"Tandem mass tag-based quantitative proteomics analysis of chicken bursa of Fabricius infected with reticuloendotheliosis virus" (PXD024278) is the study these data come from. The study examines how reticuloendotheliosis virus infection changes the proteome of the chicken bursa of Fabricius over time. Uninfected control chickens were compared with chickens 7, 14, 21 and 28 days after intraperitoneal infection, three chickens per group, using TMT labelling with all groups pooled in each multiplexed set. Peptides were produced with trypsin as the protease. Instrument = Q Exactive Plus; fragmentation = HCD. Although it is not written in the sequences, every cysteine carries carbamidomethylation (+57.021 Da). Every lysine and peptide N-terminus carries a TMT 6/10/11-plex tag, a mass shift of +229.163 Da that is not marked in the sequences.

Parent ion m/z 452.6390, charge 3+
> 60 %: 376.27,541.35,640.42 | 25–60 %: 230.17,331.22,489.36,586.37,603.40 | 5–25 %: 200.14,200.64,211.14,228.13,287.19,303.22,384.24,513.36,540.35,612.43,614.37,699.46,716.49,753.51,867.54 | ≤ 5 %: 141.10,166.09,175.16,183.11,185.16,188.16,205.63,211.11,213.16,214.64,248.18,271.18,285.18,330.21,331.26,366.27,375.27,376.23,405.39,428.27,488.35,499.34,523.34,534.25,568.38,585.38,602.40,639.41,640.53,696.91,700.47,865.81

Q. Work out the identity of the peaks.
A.
  541.35 b3
  376.27 y1
  640.42 b4
  331.22 b1
  603.40 y3
  489.36 y2
  586.37 y3-NH3
  230.17 cleaved tag
  612.43 a4
  699.46 y4-NH3
  753.51 b5
  716.49 y4
  200.14 int LN-CO
  228.13 int LN
  303.22 a1
  867.54 b6
  211.14 int PL
  428.27 b2
  185.16 int LV-CO
  523.34 b3-H2O
  213.16 int LV

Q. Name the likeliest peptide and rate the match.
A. {"TPLVLNLK": "confident, 99%"}

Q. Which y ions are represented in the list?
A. y1, y2, y3 and y4.